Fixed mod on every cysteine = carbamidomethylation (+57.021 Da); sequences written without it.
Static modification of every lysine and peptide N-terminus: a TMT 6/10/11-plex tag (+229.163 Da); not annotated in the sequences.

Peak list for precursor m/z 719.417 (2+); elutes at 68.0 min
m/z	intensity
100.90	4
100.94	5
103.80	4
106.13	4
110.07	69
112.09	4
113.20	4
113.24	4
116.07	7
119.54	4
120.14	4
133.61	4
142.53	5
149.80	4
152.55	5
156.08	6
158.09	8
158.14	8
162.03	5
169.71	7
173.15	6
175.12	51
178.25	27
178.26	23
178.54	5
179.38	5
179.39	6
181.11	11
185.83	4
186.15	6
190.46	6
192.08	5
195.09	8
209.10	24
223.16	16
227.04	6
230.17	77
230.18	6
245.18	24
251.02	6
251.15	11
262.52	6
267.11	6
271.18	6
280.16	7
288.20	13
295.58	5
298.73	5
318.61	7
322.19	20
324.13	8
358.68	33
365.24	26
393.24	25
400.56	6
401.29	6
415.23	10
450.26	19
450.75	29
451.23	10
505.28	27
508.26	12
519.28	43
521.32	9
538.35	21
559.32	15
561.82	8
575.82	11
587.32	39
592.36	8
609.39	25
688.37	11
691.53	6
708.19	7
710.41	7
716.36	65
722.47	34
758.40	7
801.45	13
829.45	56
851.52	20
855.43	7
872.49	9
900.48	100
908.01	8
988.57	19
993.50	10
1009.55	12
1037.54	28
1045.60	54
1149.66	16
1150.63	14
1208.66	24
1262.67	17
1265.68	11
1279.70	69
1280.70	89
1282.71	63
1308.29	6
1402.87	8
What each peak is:
y1: 175.12
y2: 288.20
y3: 401.29
y4: 538.35
y5: 609.39
y6: 722.47
y7: 851.52
y8: 988.57
y9: 1045.60
b1: 393.24
b2: 450.26
b3: 587.32
b4: 716.36
b5: 829.45
b5++: 415.23
b6: 900.48
b6++: 450.75
b7: 1037.54
b7++: 519.28
b8: 1150.63
b8++: 575.82
y1-NH3: 158.09
y2-NH3: 271.18
y4-NH3: 521.32
y5-NH3: 592.36
a1: 365.24
a3: 559.32
a4: 688.37
a5: 801.45
a6: 872.49
a7: 1009.55
p-H2O++: 710.41
internal AH-CO: 181.11
internal GH: 195.09
internal AH: 209.10
internal HI-CO: 223.16
internal HI: 251.15
internal HE: 267.11
internal IAH: 322.19
internal GHE: 324.13
internal HEIA: 451.23
H immonium: 110.07
R-NH3 immonium: 112.09
tag ion: 230.17
Interpretation: YGHEIAHILR - 0.99
Modified residues: only the fixed ones
Intensity explained: 61%
Bond coverage: 9 of 9
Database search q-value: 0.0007
Organism: Desulfitobacterium hafniense
Order not fixed by the main ion series: none

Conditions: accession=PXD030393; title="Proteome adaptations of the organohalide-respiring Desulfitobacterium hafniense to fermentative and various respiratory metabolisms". The sample material stems from Desulfitobacterium hafniense DCB-2. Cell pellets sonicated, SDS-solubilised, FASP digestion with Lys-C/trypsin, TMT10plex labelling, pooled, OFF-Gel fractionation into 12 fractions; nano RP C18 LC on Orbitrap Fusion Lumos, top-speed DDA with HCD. Sample details: strain: DCB-2; material: cells; extract: OFF-Gel peptide fraction; fraction: 10. The digest was prepared with trypsin. Instrument used: Orbitrap Fusion Lumos. Fragmentation used: HCD.